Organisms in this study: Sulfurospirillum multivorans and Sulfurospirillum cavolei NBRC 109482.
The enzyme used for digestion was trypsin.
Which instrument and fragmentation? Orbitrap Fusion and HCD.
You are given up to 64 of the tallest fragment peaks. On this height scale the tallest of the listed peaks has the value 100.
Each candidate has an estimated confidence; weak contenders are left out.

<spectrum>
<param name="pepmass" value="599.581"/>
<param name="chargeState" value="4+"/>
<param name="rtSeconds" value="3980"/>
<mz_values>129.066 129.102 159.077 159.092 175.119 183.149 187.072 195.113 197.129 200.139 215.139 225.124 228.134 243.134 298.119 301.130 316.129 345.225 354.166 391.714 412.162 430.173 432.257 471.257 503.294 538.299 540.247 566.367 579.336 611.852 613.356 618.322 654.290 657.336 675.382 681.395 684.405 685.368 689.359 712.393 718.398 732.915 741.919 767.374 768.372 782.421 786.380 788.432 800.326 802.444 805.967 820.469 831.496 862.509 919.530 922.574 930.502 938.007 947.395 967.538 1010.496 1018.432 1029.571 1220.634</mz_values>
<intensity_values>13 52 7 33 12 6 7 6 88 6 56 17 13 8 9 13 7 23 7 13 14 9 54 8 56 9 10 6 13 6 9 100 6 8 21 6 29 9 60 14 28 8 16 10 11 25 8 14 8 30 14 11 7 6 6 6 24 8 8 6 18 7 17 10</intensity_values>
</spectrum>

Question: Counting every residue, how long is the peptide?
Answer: 21 residues in total.

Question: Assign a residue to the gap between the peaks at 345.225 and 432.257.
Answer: The residue matching the gap of 87.032 is serine (S), residue mass 87.032.

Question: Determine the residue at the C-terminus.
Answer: Arginine, R.

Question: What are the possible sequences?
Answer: EIEWNLKDPIKVQIADASGLR 99%

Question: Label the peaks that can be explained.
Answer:
159.077 internal AS
159.092 imm(W)
175.119 y(1)
187.072 internal AD
200.139 internal NL-CO
215.139 a(2)
225.124 b(2)-H2O
228.134 internal NL
243.134 b(2)
298.119 internal EW-H2O
301.130 internal WN
316.129 internal EW
345.225 y(3)
354.166 b(3)-H2O
412.162 internal EWN-H2O
430.173 internal EWN
432.257 y(4)
471.257 internal NLKD
503.294 y(5)
540.247 b(4)-H2O
566.367 internal PIKVQ
579.336 y(11)++
613.356 y(17)+++
618.322 y(6)
654.290 b(5)-H2O
675.382 y(18)+++
684.405 y(13)++
689.359 y(7)
718.398 y(19)+++
732.915 y(14)-H2O++
741.919 y(14)++
767.374 b(6)-H2O
788.432 b(13)-H2O++
802.444 y(8)
805.967 y(15)++
862.509 y(16)++
919.530 y(17)++
930.502 y(9)
938.007 b(16)-H2O++
1010.496 b(8)-H2O
1029.571 y(10)
1220.634 b(10)-H2O

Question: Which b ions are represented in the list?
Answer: b2.